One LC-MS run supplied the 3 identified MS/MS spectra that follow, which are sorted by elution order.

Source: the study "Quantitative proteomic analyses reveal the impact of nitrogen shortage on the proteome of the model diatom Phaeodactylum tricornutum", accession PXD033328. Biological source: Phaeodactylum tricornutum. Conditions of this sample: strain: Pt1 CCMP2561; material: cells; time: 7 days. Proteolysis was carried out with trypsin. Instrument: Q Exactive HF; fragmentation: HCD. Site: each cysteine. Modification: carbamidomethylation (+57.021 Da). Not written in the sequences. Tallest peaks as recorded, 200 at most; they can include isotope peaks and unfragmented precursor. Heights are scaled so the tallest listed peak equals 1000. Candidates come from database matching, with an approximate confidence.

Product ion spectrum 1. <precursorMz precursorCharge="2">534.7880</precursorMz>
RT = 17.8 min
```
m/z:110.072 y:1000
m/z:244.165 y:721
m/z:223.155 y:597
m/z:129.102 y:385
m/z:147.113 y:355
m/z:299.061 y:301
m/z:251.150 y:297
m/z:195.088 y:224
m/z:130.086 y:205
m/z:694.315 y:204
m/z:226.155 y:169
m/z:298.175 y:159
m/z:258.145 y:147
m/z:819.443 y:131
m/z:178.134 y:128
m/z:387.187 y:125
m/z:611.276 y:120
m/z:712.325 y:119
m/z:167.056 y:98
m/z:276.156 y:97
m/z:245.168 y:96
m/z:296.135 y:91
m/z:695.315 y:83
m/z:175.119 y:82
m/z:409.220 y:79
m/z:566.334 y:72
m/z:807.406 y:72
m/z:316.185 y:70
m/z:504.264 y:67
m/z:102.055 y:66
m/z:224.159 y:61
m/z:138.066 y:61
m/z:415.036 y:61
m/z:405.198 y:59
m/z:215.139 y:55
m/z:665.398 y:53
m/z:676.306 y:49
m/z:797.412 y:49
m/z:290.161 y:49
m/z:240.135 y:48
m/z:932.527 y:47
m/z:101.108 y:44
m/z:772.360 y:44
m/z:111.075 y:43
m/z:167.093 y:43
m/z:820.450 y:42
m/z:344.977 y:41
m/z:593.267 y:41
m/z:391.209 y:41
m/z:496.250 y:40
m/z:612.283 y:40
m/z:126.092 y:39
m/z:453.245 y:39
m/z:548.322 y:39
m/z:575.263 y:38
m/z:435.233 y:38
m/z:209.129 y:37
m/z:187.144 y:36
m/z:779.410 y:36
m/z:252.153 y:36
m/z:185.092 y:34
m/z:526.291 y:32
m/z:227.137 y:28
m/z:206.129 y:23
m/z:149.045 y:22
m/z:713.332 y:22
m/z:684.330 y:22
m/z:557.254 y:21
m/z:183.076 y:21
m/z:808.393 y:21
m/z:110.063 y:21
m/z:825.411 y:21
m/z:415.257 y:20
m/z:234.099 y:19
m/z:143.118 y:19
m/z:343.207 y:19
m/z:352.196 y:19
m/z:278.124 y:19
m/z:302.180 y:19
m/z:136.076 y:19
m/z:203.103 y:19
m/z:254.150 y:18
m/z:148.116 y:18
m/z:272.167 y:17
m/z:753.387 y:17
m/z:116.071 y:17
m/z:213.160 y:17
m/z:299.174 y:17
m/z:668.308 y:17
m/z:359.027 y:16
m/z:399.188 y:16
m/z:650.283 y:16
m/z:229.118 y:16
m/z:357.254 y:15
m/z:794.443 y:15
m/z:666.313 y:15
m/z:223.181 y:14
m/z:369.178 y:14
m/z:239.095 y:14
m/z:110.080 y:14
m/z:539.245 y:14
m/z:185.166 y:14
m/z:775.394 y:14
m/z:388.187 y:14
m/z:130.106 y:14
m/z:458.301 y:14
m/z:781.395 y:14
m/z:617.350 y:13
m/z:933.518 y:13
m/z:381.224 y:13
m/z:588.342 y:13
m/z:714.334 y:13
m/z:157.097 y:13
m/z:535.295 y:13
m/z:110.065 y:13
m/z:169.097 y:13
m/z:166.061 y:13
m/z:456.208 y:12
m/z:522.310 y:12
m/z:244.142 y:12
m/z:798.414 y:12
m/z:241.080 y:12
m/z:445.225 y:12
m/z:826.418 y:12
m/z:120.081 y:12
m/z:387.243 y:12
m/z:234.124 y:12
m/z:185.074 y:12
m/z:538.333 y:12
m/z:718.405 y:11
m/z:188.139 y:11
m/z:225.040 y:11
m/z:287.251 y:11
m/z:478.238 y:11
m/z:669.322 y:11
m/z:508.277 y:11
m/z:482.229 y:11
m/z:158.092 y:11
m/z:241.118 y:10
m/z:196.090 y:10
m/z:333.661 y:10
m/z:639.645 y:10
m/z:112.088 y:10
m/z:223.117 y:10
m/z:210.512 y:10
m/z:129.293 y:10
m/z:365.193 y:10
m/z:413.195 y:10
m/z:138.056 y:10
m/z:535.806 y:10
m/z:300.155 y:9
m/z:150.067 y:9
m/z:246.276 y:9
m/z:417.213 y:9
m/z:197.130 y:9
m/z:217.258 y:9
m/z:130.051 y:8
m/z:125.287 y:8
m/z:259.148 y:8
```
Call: HGTISDTIPK 99%
Protein: MSP domain-containing protein (PTTT1_LOCUS19357, A0A8J9S404)
Residues: 199-208
Organism: Phaeodactylum tricornutum
Marked peaks:
m/z 147.113: y1
m/z 244.165: y2
m/z 357.254: y3
m/z 458.301: y4
m/z 195.088: b2
m/z 296.135: b3
m/z 409.220: b4
m/z 496.250: b5
m/z 611.276: b6
m/z 712.325: b7
m/z 825.411: b8
m/z 129.102: y1-H2O
m/z 130.086: y1-NH3
m/z 226.155: y2-H2O
m/z 227.137: y2-NH3
m/z 278.124: b3-H2O
m/z 391.209: b4-H2O
m/z 478.238: b5-H2O
m/z 593.267: b6-H2O
m/z 694.315: b7-H2O
m/z 807.406: b8-H2O
m/z 167.093: a2
m/z 381.224: a4
m/z 684.330: a7
m/z 797.412: a8
m/z 187.144: internal TI-CO
m/z 197.130: internal TI-H2O
m/z 215.139: internal TI
m/z 101.108: Imm-K
m/z 110.072: Imm-H
m/z 111.075: Imm-H iso1
m/z 148.116: y1 iso1
m/z 196.090: b2 iso1
m/z 245.168: y2 iso1
m/z 612.283: b6 iso1
m/z 695.315: b7-H2O iso1
m/z 713.332: b7 iso1
m/z 714.334: b7 iso2
m/z 798.414: a8 iso1
m/z 826.418: b8 iso1
Likely interfering peptide: HITTLVEEK [z=2] - b2 251.150, y2 276.156, b3 352.196, y3 405.198, b4 453.245, y4 504.264, y5 617.350, b6 665.398, b7 794.443, y7 819.443, y8 932.527

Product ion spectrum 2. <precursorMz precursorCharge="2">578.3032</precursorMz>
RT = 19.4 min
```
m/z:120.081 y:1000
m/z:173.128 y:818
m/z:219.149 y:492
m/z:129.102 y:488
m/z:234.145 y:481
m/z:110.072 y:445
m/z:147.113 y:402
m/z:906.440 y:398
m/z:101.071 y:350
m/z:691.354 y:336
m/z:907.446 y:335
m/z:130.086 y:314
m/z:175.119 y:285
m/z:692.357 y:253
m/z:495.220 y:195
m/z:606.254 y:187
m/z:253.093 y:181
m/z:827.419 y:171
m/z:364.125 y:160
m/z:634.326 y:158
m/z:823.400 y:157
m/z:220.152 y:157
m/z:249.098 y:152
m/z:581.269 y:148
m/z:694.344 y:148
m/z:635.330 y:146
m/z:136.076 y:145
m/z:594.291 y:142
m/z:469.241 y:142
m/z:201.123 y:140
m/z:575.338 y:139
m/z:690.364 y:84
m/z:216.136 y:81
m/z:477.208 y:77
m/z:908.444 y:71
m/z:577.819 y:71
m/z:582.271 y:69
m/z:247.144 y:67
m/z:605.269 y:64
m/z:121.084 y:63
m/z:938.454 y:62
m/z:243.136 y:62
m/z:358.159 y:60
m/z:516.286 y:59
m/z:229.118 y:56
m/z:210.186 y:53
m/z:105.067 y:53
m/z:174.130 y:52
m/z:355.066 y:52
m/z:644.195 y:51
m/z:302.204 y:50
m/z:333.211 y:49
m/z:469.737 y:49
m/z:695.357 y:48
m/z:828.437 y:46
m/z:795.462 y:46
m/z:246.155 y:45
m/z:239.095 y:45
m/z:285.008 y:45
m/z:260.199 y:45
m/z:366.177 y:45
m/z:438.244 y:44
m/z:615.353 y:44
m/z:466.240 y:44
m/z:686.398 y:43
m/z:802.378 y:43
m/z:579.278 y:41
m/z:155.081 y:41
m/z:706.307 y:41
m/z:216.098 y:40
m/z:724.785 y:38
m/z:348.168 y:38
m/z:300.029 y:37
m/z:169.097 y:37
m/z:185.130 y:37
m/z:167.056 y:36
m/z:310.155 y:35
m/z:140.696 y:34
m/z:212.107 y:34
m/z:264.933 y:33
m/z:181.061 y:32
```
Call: SLQHDLEVSK 99%
Protein: NmrA-like domain-containing protein (PHATRDRAFT_50525, B7GED7)
Residues: 307-316
Organism: Phaeodactylum tricornutum
Marked peaks:
m/z 147.113: y1
m/z 234.145: y2
m/z 333.211: y3
m/z 575.338: y5
m/z 690.364: y6
m/z 827.419: y7
m/z 201.123: b2
m/z 466.240: b4
m/z 581.269: b5
m/z 694.344: b6
m/z 823.400: b7
m/z 129.102: y1-H2O
m/z 130.086: y1-NH3
m/z 216.136: y2-H2O
m/z 938.454: y8-NH3
m/z 469.241: y8-H2O^2+
m/z 173.128: a2
m/z 438.244: a4
m/z 358.159: internal DLE
m/z 366.177: internal HDL
m/z 495.220: internal HDLE
m/z 101.071: Imm-Q
m/z 110.072: Imm-H
m/z 174.130: a2 iso1
m/z 582.271: b5 iso1

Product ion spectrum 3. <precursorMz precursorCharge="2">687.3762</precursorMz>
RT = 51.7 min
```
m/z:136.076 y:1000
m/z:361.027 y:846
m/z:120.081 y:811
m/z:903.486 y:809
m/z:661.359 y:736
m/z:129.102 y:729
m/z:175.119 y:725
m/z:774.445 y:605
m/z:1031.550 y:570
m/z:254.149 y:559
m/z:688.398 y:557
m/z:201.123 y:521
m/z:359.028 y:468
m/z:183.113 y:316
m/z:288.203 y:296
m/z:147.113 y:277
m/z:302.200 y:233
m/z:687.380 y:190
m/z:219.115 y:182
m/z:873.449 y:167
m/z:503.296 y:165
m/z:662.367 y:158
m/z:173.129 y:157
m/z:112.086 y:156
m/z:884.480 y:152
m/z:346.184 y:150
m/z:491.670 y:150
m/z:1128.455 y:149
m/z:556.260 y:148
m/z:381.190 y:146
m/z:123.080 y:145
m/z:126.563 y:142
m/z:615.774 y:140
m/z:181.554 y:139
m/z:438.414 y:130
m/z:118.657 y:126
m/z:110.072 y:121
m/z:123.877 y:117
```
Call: LSAAQEISASIQR 99%
Protein: Uncharacterized protein (PHATRDRAFT_42663, B7FP39)
Residues: 187-199
Organism: Phaeodactylum tricornutum
Marked peaks:
m/z 175.119: y1
m/z 503.296: y4
m/z 661.359: y6
m/z 774.445: y7
m/z 903.486: y8
m/z 1031.550: y9
m/z 201.123: b2
m/z 183.113: b2-H2O
m/z 254.149: b3-H2O
m/z 173.129: a2
m/z 112.086: Imm-R-NH3
m/z 662.367: y6 iso1